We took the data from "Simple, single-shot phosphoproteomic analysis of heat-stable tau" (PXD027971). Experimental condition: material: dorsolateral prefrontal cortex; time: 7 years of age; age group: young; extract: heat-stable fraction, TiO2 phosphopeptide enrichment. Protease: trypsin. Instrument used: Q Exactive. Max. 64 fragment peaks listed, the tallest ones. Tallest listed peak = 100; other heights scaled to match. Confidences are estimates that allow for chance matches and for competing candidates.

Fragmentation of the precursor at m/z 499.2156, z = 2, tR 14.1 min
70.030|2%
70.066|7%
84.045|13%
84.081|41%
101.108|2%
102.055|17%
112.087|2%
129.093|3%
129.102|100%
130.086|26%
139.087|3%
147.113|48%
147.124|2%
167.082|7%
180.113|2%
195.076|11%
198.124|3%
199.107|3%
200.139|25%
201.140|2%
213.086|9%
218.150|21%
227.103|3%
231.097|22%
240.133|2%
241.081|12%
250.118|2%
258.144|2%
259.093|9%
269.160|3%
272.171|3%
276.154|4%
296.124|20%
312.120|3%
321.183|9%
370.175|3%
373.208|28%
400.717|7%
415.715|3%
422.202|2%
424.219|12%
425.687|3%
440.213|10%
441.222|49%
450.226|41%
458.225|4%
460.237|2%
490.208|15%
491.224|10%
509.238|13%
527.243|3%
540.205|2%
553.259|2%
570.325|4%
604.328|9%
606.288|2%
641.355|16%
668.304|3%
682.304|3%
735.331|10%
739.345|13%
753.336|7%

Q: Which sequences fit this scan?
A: EEAKS(+79.97)PEK (0.99)

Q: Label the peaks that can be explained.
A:
immonium P: 70.066
immonium E-H2O: 84.045
immonium K-NH3: 84.081
immonium K: 101.108
a1: 102.055
y1-H2O: 129.102
y1-NH3: 130.086
y1: 147.113
internal-PE-CO: 199.107
internal-AK: 200.139
internal-AK isotope: 201.140
internal-PE: 227.103
a2: 231.097
b2-H2O: 241.081
y2-H2O: 258.144
b2: 259.093
y2: 276.154
b3-H2O: 312.120
y6-H3PO4²⁺: 321.183
y6²⁺: 370.175
y3: 373.208
y7-H2O²⁺: 425.687
b4-H2O: 440.213
parent-H3PO4²⁺: 450.226
b4: 458.225
parent-H2O²⁺: 490.208
b5-H3PO4: 527.243
y4: 540.205
y5-H3PO4: 570.325
y6-H3PO4: 641.355
y5: 668.304
y6: 739.345
b7-H3PO4: 753.336

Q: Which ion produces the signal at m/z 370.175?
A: The m/z 370.175 peak is y6²⁺, meaning the last 6 residues (AKSPEK), charge 2+.

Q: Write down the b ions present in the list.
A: b2 and b4.

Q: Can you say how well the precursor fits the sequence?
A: The calculated m/z comes out at 499.2155, for an error of +0.1 ppm.